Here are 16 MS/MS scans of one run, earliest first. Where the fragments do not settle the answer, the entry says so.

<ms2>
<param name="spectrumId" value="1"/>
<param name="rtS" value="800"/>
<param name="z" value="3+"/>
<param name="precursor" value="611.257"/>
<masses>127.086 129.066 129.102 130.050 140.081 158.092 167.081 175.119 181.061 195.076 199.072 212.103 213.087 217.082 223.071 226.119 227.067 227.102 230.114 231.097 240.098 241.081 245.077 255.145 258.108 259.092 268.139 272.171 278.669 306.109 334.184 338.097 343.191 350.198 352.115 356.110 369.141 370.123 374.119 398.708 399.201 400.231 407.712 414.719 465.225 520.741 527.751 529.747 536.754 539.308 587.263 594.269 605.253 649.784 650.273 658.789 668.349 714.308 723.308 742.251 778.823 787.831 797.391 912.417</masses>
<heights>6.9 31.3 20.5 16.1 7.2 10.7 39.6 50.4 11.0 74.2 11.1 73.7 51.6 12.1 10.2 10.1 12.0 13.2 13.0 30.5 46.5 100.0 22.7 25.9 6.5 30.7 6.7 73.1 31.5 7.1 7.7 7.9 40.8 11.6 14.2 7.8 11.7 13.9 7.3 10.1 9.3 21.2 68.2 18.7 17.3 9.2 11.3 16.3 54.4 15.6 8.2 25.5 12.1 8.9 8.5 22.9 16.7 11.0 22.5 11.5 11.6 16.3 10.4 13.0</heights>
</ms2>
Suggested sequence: QEEEEDE[Methyl]DEERQPR (moderate); alternatively QEEEED[Methyl]EDEERQPR (very low)
Fragment matches under the best match: 175.119 -> y1, 272.171 -> y2, 400.231 -> y3, 278.669 -> y4^2, 343.191 -> y5^2, 407.712 -> y6^2, 465.225 -> y7^2, 536.754 -> y8^2, 594.269 -> y9^2, 658.789 -> y10^2, 723.308 -> y11^2, 787.831 -> y12^2, 258.108 -> b2, 158.092 -> y1-NH3, 255.145 -> y2-NH3, 539.308 -> y4-NH3, 668.349 -> y5-NH3, 334.184 -> y5-H2O^2, 797.391 -> y6-NH3, 398.708 -> y6-H2O^2, 399.201 -> y6-NH3^2, 912.417 -> y7-NH3, 527.751 -> y8-H2O^2, 649.784 -> y10-H2O^2, 650.273 -> y10-NH3^2, 714.308 -> y11-H2O^2, 778.823 -> y12-H2O^2, 240.098 -> b2-H2O, 241.081 -> b2-NH3, 369.141 -> b3-H2O, 370.123 -> b3-NH3, 742.251 -> b6-H2O, 230.114 -> a2, 605.253 -> p-H2O^3, 217.082 -> int(ED-CO), 226.119 -> int(QP), 227.067 -> int(ED-H2O), 231.097 -> int(EE-CO), 245.077 -> int(ED), 259.092 -> int(EE), 356.110 -> int(EED-H2O), 374.119 -> int(EED)

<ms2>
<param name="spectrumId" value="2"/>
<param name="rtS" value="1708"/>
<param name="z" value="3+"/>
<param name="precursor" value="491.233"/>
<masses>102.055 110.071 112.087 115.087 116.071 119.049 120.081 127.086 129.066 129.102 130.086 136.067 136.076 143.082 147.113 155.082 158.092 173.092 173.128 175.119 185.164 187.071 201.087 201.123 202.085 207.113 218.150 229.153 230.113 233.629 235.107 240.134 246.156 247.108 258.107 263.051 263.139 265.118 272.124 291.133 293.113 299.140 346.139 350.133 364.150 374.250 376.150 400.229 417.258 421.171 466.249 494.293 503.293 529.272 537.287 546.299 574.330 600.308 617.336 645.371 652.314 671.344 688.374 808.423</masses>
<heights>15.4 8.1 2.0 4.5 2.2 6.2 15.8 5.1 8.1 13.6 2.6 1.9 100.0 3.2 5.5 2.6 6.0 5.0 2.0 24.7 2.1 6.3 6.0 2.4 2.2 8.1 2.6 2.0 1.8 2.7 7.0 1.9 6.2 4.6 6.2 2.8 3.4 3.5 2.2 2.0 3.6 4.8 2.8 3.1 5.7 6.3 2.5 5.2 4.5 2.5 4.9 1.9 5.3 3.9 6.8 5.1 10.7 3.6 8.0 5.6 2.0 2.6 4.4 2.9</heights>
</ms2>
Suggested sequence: AGEYAEYAAEK[Carbamyl]AR (high)
Mods: carbamylation on K11
Formula: C63H94N18O23
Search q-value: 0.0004
Residues whose order the peaks leave open: A1-G2, A5-Y7
Fragment matches: 175.119 -> y1, 246.156 -> y2, 417.258 -> y3, 546.299 -> y4, 617.336 -> y5, 688.374 -> y6, 129.066 -> b2, 258.107 -> b3, 421.171 -> b4, 158.092 -> y1-NH3, 400.229 -> y3-NH3, 529.272 -> y4-NH3, 600.308 -> y5-NH3, 671.344 -> y6-NH3, 230.113 -> a3, 115.087 -> int(AA-CO), 143.082 -> int(AA), 173.092 -> int(AE-CO), 187.071 -> int(GE), 201.087 -> int(AE), 207.113 -> int(YA-CO), 235.107 -> int(YA), 265.118 -> int(EY-CO), 272.124 -> int(AAE), 293.113 -> int(EY), 346.139 -> int(EYA-H2O), 350.133 -> int(GEY), 364.150 -> int(EYA), 102.055 -> imm(E), 112.087 -> imm(R-NH3), 136.076 -> imm(Y)

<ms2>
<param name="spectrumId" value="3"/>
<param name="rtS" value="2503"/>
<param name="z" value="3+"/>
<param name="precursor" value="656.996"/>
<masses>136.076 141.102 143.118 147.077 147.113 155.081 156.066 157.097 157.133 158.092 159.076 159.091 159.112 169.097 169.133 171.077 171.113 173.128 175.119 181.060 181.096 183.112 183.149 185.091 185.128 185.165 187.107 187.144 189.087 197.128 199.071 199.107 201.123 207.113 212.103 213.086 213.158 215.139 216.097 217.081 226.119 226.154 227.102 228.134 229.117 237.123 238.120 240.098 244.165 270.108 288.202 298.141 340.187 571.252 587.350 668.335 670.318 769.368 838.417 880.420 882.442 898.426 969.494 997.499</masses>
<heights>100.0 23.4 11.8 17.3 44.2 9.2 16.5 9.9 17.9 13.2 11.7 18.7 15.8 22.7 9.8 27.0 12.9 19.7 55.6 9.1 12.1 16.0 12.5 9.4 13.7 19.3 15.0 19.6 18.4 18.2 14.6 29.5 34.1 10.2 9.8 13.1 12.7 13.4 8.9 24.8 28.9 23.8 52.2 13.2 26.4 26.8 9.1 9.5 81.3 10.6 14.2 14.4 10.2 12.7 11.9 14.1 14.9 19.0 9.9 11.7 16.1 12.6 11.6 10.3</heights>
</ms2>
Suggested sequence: VERPADETVVEGTPEIVGA picked at isotope +1 (moderate)
Fragment matches: 147.077 -> y2, 229.117 -> b2, 668.335 -> b6, 898.426 -> b8, 997.499 -> b9, 228.134 -> y3-H2O, 880.420 -> b8-H2O, 201.123 -> a2, 969.494 -> a9

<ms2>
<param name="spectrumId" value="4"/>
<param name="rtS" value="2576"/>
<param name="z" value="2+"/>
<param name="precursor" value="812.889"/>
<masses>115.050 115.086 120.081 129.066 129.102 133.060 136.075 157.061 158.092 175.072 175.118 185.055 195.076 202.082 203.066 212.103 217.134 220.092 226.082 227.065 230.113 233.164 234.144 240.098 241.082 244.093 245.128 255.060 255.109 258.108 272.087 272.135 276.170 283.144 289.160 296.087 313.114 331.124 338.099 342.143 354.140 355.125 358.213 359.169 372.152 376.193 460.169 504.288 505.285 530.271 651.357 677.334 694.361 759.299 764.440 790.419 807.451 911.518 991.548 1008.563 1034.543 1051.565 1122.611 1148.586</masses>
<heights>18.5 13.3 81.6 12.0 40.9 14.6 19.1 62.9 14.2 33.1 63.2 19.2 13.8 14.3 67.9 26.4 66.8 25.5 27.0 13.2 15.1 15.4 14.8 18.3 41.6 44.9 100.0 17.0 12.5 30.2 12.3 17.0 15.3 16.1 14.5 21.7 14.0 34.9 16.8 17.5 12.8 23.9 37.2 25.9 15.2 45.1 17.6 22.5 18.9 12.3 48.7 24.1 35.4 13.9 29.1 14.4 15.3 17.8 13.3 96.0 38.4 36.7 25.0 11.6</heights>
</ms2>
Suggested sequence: unknown

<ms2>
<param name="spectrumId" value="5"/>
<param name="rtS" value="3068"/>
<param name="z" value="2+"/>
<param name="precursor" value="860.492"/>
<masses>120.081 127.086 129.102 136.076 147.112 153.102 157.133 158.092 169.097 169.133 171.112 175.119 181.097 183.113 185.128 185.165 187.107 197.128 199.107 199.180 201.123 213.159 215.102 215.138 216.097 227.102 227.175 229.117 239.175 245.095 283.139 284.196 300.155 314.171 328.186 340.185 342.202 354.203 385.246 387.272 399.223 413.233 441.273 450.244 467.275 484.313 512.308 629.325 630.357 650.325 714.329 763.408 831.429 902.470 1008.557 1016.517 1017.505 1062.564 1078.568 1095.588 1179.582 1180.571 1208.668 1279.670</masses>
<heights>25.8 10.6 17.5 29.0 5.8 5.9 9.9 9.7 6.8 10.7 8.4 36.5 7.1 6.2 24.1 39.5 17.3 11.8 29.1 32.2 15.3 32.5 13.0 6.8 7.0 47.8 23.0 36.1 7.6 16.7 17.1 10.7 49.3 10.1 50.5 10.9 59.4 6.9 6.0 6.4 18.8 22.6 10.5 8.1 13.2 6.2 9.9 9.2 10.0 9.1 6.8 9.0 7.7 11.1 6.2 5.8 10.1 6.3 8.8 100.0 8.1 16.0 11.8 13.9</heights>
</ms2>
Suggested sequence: VLDLAIPVNRPGQLQS (very low); alternatively VLDLAIPVNRPGQIQS (very low); alternatively VLDLALPVNRPGQLQS (very low)
Fragment matches under the best match: 629.325 -> y6, 450.244 -> y8^2, 1095.588 -> y10, 1208.668 -> y11, 213.159 -> b2, 328.186 -> b3, 441.273 -> b4, 512.308 -> b5, 216.097 -> y2-H2O, 1078.568 -> y10-NH3, 185.165 -> a2, 484.313 -> a5, 283.139 -> int(PGQ), 300.155 -> int(DLA), 342.202 -> int(LDL), 467.275 -> int(PVNR)

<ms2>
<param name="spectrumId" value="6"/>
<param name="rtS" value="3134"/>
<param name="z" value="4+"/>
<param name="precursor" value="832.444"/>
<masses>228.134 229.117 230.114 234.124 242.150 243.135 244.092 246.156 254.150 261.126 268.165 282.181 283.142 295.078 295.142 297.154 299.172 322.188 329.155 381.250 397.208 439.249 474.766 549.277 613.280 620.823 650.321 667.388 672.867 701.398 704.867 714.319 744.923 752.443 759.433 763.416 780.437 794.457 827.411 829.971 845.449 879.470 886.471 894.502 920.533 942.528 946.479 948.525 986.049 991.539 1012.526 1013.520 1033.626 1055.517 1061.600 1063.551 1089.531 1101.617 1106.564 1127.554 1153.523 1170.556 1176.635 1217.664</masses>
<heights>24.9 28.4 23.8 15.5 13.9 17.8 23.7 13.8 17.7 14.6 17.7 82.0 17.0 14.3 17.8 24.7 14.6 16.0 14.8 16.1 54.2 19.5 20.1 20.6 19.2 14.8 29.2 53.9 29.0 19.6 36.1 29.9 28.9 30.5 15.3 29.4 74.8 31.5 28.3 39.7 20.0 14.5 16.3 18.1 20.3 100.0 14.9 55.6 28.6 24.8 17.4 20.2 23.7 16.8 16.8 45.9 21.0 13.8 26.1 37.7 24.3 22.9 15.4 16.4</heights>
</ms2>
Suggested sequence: GDRLPLGAPALM[Oxidation]MSPQ[Deamidated]AVSPGLVRPELLHER picked at isotope +2 (very low); alternatively GDRLPLGAPALMM[Oxidation]SPQAVSPGLVRPELLHER picked at isotope +3 (very low); alternatively GDRLPLGAPALM[Oxidation]MSPQAVSPGLVRPELLHER picked at isotope +3 (very low)
Fragment matches under the best match: 667.388 -> y5, 329.155 -> b3, 780.437 -> b8, 439.249 -> b9^2, 948.525 -> b10, 474.766 -> b10^2, 1061.600 -> b11, 763.416 -> b8-NH3, 704.867 -> b14-H2O^2, 946.479 -> b19-H2O^2, 752.443 -> a8, 920.533 -> a10

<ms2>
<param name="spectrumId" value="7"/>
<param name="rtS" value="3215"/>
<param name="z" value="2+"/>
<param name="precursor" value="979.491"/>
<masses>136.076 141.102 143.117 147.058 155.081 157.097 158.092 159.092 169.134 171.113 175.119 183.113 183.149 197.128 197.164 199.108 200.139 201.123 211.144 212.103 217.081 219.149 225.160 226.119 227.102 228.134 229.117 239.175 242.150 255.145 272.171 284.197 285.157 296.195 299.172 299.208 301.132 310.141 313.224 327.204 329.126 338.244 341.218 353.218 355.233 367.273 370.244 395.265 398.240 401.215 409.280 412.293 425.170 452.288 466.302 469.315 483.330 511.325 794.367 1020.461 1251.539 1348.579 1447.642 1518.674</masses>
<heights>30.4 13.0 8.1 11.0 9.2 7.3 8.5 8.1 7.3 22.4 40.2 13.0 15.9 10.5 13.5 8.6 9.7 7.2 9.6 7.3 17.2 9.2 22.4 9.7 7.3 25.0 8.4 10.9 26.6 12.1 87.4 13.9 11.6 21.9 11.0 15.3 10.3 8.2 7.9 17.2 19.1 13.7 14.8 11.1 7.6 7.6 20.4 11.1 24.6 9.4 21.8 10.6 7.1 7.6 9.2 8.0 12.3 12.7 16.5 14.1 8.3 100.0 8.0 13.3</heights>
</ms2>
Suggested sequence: GVLGLAVPGC[Propionamide]PETYEEPR (moderate)
Fragment matches: 175.119 -> y1, 272.171 -> y2, 401.215 -> y3, 794.367 -> y6, 1020.461 -> y8, 1251.539 -> y10, 1348.579 -> y11, 1447.642 -> y12, 1518.674 -> y13, 157.097 -> b2, 327.204 -> b4, 511.325 -> b6, 158.092 -> y1-NH3, 255.145 -> y2-NH3, 299.208 -> a4, 483.330 -> a6, 242.150 -> int(GLA), 284.197 -> int(LGL), 329.126 -> int(PGC[Propionamide]), 341.218 -> int(GLAV), 355.233 -> int(LGLA), 136.076 -> imm(Y)

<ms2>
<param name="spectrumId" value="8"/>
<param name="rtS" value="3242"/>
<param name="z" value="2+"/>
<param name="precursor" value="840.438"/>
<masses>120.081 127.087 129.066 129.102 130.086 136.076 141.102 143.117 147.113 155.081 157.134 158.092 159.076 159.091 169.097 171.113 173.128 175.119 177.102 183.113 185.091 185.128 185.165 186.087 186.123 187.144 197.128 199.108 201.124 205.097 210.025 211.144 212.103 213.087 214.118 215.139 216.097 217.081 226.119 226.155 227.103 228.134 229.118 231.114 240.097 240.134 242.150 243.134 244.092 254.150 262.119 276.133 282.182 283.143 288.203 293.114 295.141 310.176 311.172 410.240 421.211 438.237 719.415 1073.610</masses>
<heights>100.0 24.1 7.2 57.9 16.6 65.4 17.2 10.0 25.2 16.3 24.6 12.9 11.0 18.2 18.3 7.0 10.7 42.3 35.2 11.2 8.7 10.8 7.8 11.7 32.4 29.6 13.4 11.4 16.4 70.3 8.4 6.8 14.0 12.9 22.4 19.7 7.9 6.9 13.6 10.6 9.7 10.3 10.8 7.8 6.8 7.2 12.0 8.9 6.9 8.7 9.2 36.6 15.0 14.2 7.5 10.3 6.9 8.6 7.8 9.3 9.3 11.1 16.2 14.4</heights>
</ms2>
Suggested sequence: GFAIGN[Deamidated]GLTEPAIQYK (low)
Fragment matches: 147.113 -> y1, 310.176 -> y2, 438.237 -> y3, 719.415 -> y6, 205.097 -> b2, 276.133 -> b3, 129.102 -> y1-H2O, 130.086 -> y1-NH3, 421.211 -> y3-NH3, 177.102 -> a2, 242.150 -> int(AIG), 282.182 -> int(PAI), 410.240 -> int(PAIQ), 120.081 -> imm(F), 136.076 -> imm(Y)

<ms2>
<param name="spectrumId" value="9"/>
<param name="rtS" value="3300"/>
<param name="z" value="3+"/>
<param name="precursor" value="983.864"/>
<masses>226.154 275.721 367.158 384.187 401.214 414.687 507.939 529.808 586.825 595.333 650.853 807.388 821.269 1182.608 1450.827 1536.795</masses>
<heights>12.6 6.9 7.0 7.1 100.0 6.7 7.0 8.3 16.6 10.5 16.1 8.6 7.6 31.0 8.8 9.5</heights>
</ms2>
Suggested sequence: KPGPDIILSHNQLSGPIPASLGQIDPER (high)
Mods: none
Formula: C130H213N37O41
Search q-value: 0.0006
Residues whose order the peaks leave open: K1-P2, G3-H10, S14-I17, P18-D25, P26-R28
Fragment matches: 401.214 -> y3, 1182.608 -> y11, 1536.795 -> y15, 226.154 -> b2, 529.808 -> b10^2, 586.825 -> b11^2, 650.853 -> b12^2, 384.187 -> y3-NH3, 367.158 -> int(PGPD)

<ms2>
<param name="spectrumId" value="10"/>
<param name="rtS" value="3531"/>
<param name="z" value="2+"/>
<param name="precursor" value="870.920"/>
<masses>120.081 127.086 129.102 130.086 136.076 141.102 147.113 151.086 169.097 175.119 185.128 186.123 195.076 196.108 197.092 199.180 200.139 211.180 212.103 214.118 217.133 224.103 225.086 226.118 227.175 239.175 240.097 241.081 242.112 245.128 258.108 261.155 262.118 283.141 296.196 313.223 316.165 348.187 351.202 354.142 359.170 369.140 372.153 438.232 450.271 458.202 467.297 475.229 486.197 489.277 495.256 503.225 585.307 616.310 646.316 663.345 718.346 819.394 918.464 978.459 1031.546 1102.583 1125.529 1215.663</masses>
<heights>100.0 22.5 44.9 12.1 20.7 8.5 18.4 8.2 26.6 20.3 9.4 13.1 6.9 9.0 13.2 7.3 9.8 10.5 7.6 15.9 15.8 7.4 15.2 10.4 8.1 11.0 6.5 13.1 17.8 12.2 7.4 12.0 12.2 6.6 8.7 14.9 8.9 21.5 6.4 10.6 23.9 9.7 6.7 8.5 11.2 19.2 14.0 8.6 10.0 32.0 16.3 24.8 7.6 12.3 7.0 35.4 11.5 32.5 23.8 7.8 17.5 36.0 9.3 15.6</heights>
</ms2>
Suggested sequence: [Carbamidomethyl]-SPFNIFSNNPAFSNK (moderate)
Fragment matches: 147.113 -> y1, 261.155 -> y2, 348.187 -> y3, 495.256 -> y4, 663.345 -> y6, 978.459 -> y9, 1125.529 -> y10, 242.112 -> b2, 503.225 -> b4, 616.310 -> b5, 129.102 -> y1-H2O, 130.086 -> y1-NH3, 646.316 -> y6-NH3, 224.103 -> b2-H2O, 486.197 -> b4-NH3, 214.118 -> a2, 475.229 -> a4, 283.141 -> int(NPA), 316.165 -> int(PAF), 359.170 -> int(PFN), 120.081 -> imm(F)

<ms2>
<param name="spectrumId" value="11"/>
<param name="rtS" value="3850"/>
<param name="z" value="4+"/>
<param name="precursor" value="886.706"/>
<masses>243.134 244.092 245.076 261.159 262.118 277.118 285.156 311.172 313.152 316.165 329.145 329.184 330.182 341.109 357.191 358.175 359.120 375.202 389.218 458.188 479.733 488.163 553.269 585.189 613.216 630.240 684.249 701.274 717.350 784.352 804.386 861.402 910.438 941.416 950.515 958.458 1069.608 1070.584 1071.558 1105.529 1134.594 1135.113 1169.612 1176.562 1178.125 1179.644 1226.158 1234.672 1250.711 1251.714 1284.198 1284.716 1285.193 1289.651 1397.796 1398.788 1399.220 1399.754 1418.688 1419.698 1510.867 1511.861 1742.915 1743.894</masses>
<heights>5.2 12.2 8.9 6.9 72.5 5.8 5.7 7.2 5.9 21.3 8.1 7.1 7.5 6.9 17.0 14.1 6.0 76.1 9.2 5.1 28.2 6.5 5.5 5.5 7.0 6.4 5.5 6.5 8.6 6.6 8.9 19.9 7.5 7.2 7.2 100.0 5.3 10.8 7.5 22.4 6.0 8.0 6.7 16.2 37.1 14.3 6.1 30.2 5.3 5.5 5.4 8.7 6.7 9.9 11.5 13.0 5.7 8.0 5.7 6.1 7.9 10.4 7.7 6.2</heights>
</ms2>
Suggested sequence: NFLAGDEDNVISQIQRPVKELAFPGSAQEVDR picked at isotope +1 (high)
Mods: none
Formula: C154H244N44O52
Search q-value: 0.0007
Residues whose order the peaks leave open: N1-F2, A4-N9, I14-R16, P17-K19, A27-E29, V30-R32
Fragment matches: 389.218 -> y3, 717.350 -> y6, 804.386 -> y7, 861.402 -> y8, 958.458 -> y9, 479.733 -> y9^2, 1105.529 -> y10, 553.269 -> y10^2, 1176.562 -> y11, 1289.651 -> y12, 1418.688 -> y13, 1742.915 -> y16, 1070.584 -> y19^2, 1134.594 -> y20^2, 1178.125 -> y21^2, 1234.672 -> y22^2, 1284.198 -> y23^2, 262.118 -> b2, 375.202 -> b3, 1169.612 -> y21-NH3^2, 1226.158 -> y22-NH3^2, 357.191 -> b3-H2O, 358.175 -> b3-NH3, 243.134 -> int(EL), 244.092 -> int(AGD), 245.076 -> int(DE), 261.159 -> int(FL), 311.172 -> int(ISQ-H2O), 313.152 -> int(PGSA), 316.165 -> int(AFP), 329.145 -> int(DNV), 329.184 -> int(ISQ), 341.109 -> int(EDN-H2O), 359.120 -> int(EDN), 458.188 -> int(EDNV), 1419.698 -> y13 iso1

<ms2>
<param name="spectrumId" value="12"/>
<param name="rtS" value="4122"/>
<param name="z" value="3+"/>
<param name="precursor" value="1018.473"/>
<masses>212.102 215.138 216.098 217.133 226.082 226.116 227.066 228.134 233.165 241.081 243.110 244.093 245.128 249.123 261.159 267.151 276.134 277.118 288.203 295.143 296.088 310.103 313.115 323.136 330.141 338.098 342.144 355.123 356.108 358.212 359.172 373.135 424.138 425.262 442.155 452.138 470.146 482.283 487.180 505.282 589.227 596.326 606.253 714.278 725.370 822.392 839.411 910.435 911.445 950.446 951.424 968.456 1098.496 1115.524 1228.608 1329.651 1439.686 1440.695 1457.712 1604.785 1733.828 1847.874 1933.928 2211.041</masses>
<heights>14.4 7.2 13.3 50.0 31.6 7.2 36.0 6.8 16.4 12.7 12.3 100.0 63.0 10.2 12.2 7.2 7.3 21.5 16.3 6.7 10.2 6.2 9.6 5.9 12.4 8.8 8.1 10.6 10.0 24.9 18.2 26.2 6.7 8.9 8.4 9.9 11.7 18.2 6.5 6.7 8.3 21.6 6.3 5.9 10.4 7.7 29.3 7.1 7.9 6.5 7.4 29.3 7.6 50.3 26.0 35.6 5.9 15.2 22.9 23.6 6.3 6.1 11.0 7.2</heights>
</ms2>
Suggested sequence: DQENPFIFESNQFQTLFENENGHIR (very high)
Mods: none
Formula: C135H193N37O45
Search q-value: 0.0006
Residues whose order the peaks leave open: D1-Q2, P5-E9, S10-Q12, I24-R25
Fragment matches: 288.203 -> y2, 425.262 -> y3, 482.283 -> y4, 596.326 -> y5, 725.370 -> y6, 839.411 -> y7, 968.456 -> y8, 1115.524 -> y9, 1228.608 -> y10, 1329.651 -> y11, 1457.712 -> y12, 1604.785 -> y13, 1933.928 -> y16, 244.093 -> b2, 373.135 -> b3, 487.180 -> b4, 822.392 -> y7-NH3, 950.446 -> y8-H2O, 951.424 -> y8-NH3, 1098.496 -> y9-NH3, 1440.695 -> y12-NH3, 226.082 -> b2-H2O, 227.066 -> b2-NH3, 355.123 -> b3-H2O, 356.108 -> b3-NH3, 714.278 -> b6-NH3, 216.098 -> a2, 212.102 -> int(NP), 215.138 -> int(TL), 217.133 -> int(PF-CO), 233.165 -> int(FI-CO), 243.110 -> int(NQ), 245.128 -> int(PF), 249.123 -> int(FE-CO), 261.159 -> int(FI), 276.134 -> int(QF), 277.118 -> int(FE), 330.141 -> int(SNQ), 358.212 -> int(PFI), 359.172 -> int(NPF), 505.282 -> int(PFIF)

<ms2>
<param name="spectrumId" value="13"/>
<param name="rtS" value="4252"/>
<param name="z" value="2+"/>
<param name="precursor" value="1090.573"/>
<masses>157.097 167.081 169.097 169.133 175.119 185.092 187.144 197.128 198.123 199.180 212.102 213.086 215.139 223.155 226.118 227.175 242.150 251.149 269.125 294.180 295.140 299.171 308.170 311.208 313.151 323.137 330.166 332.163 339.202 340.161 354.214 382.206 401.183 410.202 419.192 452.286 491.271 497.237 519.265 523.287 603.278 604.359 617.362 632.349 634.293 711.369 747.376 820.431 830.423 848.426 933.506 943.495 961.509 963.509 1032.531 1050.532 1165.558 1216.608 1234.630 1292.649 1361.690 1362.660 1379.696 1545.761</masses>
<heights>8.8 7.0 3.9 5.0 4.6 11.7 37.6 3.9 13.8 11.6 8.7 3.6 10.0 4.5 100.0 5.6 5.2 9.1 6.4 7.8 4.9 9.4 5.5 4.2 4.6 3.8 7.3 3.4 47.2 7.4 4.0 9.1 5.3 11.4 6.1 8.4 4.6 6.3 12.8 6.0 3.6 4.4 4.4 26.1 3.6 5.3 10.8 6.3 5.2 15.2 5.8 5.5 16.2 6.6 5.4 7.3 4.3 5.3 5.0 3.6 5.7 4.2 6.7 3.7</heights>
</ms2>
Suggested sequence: TIDPNGLHLPSFSPSPQLIF (high)
Mods: none
Formula: C102H154N24O29
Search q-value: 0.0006
Residues whose order the peaks leave open: T1-I2, P4-L7, P10-F12, P14-S15, P16-F20
Fragment matches: 617.362 -> y5, 215.139 -> b2, 330.166 -> b3, 711.369 -> b7, 848.426 -> b8, 961.509 -> b9, 1292.649 -> b12, 1379.696 -> b13, 197.128 -> b2-H2O, 830.423 -> b8-H2O, 943.495 -> b9-H2O, 1361.690 -> b13-H2O, 1362.660 -> b13-NH3, 1545.761 -> b15-H2O, 187.144 -> a2, 820.431 -> a8, 269.125 -> int(PNG), 295.140 -> int(SPQ-H2O), 308.170 -> int(GLH), 313.151 -> int(SPQ), 332.163 -> int(PSF), 339.202 -> int(PQL), 382.206 -> int(PNGL), 410.202 -> int(PSPQ), 419.192 -> int(PSFS), 452.286 -> int(PQLI), 519.265 -> int(PNGLH), 523.287 -> int(PSPQL), 603.278 -> int(PSFSPS), 632.349 -> int(PNGLHL)

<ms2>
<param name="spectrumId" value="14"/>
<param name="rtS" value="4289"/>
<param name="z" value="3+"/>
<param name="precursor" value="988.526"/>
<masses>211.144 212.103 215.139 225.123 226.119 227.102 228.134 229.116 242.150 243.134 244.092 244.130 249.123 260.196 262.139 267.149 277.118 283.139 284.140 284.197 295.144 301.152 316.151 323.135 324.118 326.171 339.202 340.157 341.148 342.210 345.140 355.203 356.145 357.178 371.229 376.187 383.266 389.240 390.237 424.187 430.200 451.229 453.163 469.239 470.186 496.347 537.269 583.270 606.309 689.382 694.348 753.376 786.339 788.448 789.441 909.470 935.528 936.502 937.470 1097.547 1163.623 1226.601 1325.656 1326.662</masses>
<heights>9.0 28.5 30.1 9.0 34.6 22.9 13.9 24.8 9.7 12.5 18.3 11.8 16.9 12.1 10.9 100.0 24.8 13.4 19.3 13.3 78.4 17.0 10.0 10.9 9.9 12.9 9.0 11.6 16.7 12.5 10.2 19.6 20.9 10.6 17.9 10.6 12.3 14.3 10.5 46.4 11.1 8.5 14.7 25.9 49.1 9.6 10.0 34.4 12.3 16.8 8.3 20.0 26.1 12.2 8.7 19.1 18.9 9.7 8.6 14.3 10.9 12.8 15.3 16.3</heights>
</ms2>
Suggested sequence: FFEITPEKNPQLQDLDIFVNSVEIK (moderate); alternatively FFEITPEKNPQLQDLNIFVNSVEIK picked at isotope +1 (very low)
Fragment matches under the best match: 260.196 -> y2, 389.240 -> y3, 689.382 -> y6, 788.448 -> y7, 935.528 -> y8, 1163.623 -> y10, 295.144 -> b2, 424.187 -> b3, 537.269 -> b4, 371.229 -> y3-H2O, 267.149 -> a2, 283.139 -> int(VNS-H2O), 301.152 -> int(VNS), 316.151 -> int(SVE), 339.202 -> int(PQL), 357.178 -> int(LQD), 376.187 -> int(DIF), 469.239 -> int(PEKN), 694.348 -> int(PEKNPQ)

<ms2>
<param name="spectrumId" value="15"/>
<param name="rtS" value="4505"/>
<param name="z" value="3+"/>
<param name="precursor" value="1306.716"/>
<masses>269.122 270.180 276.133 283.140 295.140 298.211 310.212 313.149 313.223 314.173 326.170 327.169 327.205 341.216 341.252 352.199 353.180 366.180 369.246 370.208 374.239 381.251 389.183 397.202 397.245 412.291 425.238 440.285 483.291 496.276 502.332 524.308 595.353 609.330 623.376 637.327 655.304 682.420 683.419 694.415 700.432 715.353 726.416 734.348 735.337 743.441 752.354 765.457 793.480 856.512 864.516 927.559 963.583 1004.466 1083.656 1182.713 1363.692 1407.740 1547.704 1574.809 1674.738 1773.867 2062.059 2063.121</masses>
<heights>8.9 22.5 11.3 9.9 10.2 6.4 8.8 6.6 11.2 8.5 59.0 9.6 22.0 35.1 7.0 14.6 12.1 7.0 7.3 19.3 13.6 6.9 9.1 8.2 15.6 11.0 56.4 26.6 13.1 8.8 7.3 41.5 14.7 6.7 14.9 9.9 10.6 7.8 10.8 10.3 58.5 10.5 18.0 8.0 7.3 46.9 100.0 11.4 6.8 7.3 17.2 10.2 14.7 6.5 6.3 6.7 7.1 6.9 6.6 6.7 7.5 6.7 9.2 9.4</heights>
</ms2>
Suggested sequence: no confident match

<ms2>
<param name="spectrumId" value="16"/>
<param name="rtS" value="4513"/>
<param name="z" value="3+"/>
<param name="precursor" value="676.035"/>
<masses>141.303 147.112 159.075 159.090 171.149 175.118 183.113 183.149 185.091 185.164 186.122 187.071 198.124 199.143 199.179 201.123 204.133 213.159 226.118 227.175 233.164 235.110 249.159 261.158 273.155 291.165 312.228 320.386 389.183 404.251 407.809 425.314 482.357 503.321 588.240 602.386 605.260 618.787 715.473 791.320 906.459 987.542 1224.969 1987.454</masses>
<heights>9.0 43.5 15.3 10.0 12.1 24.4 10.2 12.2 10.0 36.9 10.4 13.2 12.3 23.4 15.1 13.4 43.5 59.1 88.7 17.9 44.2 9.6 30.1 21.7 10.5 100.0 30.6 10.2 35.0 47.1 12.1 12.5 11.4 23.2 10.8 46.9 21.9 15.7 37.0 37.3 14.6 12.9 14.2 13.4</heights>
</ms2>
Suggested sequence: FLPQYTDADFILVVLSGK (high)
Mods: none
Formula: C97H148N20O27
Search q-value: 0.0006
Residues whose order the peaks leave open: F1-L2, P3-I11
Fragment matches: 147.112 -> y1, 204.133 -> y2, 291.165 -> y3, 404.251 -> y4, 503.321 -> y5, 602.386 -> y6, 715.473 -> y7, 261.158 -> b2, 186.122 -> y2-H2O, 273.155 -> y3-H2O, 233.164 -> a2, 312.228 -> int(LVV), 389.183 -> int(PQY), 425.314 -> int(ILVV), 605.260 -> int(PQYTD)

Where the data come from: Digested with trypsin. Peptide fragmentation: HCD.